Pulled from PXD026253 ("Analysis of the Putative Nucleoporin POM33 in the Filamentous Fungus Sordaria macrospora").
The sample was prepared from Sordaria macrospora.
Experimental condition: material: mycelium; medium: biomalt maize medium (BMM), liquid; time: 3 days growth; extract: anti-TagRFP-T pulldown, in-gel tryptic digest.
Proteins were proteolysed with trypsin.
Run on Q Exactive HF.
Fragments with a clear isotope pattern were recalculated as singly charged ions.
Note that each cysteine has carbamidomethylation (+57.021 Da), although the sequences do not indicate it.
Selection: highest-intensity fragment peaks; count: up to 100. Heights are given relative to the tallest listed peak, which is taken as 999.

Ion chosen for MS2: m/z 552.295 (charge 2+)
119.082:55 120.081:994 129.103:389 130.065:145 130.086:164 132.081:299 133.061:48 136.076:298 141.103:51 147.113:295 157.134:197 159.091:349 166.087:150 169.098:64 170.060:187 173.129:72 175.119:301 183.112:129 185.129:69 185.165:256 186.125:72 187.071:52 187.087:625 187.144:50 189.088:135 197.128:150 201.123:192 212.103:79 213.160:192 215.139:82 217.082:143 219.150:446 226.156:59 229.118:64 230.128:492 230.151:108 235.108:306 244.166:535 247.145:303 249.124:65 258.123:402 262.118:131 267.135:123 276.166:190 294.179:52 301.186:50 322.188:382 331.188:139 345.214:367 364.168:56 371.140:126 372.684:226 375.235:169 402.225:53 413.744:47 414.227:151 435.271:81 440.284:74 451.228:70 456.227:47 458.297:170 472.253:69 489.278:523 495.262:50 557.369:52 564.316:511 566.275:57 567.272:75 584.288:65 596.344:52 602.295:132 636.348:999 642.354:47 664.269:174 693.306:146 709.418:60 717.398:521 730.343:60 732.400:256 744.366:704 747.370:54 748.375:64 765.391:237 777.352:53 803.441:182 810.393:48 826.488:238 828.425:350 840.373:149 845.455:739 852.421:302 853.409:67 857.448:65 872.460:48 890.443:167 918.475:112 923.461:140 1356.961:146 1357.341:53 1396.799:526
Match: AWQCVLTPK picked at isotope +1, fairly confident, 90%; alternatively FVIPNADATR, doubtful, 5%
More than one peptide fits the precursor and some of the fragments.
Modified residues: only the fixed ones
Formula: C50H79N13O13S
Calculated mass: 1101.5641 Da
Matched intensity: 25%
Backbone bonds with an ion: 7 of 8
Precursor neutral mass: 1102.575 Da (M+1 peak)
Marked peaks for the first candidate: [(147.113, "y1"), (244.166, "y2"), (345.214, "y3"), (458.297, "y4"), (557.369, "y5"), (717.398, "y6"), (845.455, "y7"), (258.123, "b2"), (129.103, "y1-H2O"), (130.086, "y1-NH3"), (226.156, "y2-H2O"), (440.284, "y4-H2O"), (828.425, "y7-NH3"), (414.227, "y7-H2O++"), (230.128, "a2"), (159.091, "imm(W)")]